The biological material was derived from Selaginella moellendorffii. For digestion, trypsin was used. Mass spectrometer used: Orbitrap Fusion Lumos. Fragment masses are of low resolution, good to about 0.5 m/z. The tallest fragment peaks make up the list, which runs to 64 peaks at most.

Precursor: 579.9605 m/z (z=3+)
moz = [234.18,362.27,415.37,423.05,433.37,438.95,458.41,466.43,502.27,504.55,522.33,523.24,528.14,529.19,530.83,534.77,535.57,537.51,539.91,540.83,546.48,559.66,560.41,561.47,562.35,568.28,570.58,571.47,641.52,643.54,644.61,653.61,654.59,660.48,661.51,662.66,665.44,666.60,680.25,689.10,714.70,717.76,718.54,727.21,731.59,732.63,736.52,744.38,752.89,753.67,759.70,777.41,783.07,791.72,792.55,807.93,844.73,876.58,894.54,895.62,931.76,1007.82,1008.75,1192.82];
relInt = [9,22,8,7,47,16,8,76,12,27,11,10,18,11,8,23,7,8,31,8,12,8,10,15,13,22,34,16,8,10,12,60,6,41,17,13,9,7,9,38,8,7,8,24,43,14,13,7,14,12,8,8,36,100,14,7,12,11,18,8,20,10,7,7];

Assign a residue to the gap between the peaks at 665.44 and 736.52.
Taking the difference yields 71.08, in agreement with alanine (A), residue mass 71.04.

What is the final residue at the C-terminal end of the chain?
Lysine (K).

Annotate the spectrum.
y2 +SK 234.18, y3 +Q 362.27, y4 +A 433.37, y5 +L 546.48, y6 +N 660.48, y7 +A 731.59, y8 +L 844.73, y8^2 423.05, y9^2 +A 458.41, y11^2 +AS 537.51, y14^2 +ESY 727.21, y15^2 +E 791.72, b6 665.44, b7 +A 736.52, b9 +SA 894.54, b10^2 +L 504.55, b11^2 +A 539.91, b12 +N 1192.82, b13^2 +L 653.61, b14^2 +A 689.10, b15^2 +Q 752.89, b9-H2O^2 438.95, b11-H2O^2 530.83, b13-H2O^2 644.61, b5 or y10^2 502.27, y6 iso1 661.51, y7 iso1 732.63, b9 iso1 895.62

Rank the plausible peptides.
GVEESYASALANLAQSK 99%

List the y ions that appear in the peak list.
y2, y3, y4, y5, y6, y7, y8, y9, y11, y14 and y15.

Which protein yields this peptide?
ATP synthase delta chain, chloroplastic (SELMODRAFT_159770, D8SZW1), residues 64 to 80; the same sequence is also encoded elsewhere (other genes: 1).

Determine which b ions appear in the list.
b6, b7, b9, b10, b11, b12, b13, b14 and b15.